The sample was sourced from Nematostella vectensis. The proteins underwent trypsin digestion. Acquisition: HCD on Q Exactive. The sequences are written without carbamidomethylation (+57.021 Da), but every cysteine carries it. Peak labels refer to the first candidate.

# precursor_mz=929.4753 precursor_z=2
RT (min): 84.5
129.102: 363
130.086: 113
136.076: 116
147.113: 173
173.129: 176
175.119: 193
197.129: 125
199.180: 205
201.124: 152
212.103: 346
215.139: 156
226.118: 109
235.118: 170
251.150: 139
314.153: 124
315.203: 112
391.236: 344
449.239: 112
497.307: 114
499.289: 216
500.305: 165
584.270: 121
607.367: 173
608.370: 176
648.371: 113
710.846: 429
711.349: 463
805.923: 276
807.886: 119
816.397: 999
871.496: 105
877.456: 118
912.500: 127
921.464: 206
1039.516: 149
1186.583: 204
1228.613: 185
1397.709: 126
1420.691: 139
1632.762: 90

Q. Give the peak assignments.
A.
| m/z | ion |
|---|---|
| 147.113 | y1 +K |
| 391.236 | y3 +PF |
| 648.371 | y5 +KE |
| 1039.516 | y8 +FED |
| 1186.583 | y9 +F |
| 1420.691 | y11 +PH |
| 710.846 | y11++ |
| 816.397 | y13++ +PN |
| 129.102 | y1-H2O |
| 130.086 | y1-NH3 |
| 807.886 | y13-NH3++ |
| 199.180 | a2 |
| 711.349 | y11++ 13C |

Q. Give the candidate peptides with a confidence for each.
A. LIPNPHFFEDKEPFK
Confidence in the match: very likely, 90%

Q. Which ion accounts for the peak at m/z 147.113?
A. That's y1 at m/z 147.113, in other words the last residue (K), charge 1+.

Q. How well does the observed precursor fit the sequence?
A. That is an error of -5.4 ppm, since the calculated m/z is 929.4803.

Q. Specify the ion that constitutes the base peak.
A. The ion observed at m/z 816.397 is y13++. It represents the last 13 residues (PNPHFFEDKEPFK), charge 2+.

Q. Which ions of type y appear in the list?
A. y1, y3, y5, y8, y9, y11 and y13.